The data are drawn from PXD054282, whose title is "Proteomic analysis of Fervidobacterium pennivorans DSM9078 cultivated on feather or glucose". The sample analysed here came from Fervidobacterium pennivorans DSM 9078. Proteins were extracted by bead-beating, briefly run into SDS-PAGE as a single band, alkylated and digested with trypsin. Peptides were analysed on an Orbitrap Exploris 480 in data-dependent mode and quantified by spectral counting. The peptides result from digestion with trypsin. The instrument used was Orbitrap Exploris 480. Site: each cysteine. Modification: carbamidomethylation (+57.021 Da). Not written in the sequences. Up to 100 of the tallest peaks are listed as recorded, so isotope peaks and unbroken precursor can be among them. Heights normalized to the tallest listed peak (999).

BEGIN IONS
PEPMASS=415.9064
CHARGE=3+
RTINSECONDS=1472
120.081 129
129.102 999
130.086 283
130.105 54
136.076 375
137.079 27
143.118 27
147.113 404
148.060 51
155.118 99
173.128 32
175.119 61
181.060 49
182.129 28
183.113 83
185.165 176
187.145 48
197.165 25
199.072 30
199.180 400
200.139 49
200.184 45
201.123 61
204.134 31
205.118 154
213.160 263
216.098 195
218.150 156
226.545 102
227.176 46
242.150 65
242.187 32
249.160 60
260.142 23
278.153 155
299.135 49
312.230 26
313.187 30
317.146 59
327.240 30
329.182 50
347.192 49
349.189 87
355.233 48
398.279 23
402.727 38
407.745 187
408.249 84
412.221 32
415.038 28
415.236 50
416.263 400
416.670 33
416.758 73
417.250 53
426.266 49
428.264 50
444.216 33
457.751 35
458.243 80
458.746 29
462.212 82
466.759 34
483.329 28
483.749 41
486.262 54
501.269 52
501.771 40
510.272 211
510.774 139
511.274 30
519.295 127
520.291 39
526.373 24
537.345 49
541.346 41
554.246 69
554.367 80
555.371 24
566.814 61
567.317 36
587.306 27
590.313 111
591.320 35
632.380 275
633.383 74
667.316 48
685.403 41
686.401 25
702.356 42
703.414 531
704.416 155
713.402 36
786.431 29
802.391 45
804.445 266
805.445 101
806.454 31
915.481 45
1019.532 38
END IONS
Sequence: LISQTIKDEAK (high, 99%)
Mods: none
Calculated mass: 1244.6976 Da
Precursor error: -0.2 ppm
Protein match: Phosphate acyltransferase (plsX, H9UCB5)
Location: 244-254
Taxon: Fervidobacterium pennivorans
Order taken from the database: T5-I6, K7-D8
Fragment annotation: 129.102 [y1-H2O] | 130.086 [y1-NH3] | 130.105 [y1-H2O isotope] | 147.113 [y1] | 199.180 [a2] | 200.184 [a2 isotope] | 201.123 [y2-NH3] | 218.150 [y2] | 227.176 [b2] | 299.135 [internal-SQT-H2O] | 317.146 [internal-SQT] | 329.182 [y3-H2O] | 347.192 [y3] | 402.727 [y7(2+)] | 457.751 [y8-H2O(2+)] | 458.243 [y8-NH3(2+)] | 458.746 [y8-NH3(2+) isotope] | 466.759 [y8(2+)] | 501.269 [y9-H2O(2+)] | 501.771 [y9-H2O(2+) isotope] | 510.272 [y9(2+)] | 510.774 [y9(2+) isotope] | 511.274 [y9(2+) 2nd isotope] | 566.814 [y10(2+)] | 567.317 [y10(2+) isotope] | 590.313 [y5] | 591.320 [y5 isotope] | 786.431 [y7-H2O] | 804.445 [y7] | 805.445 [y7 isotope] | 806.454 [y7 2nd isotope] | 915.481 [y8-NH3] | 1019.532 [y9]
Probable co-eluting peptide: KALGLAMK/2 at m/z 416.26, with 200.139 [b2] | 278.153 [y2] | 349.189 [y3] | 483.329 [b5] | 519.295 [y5] | 554.367 [b6] | 632.380 [y6] | 685.403 [b7] | 703.414 [y7]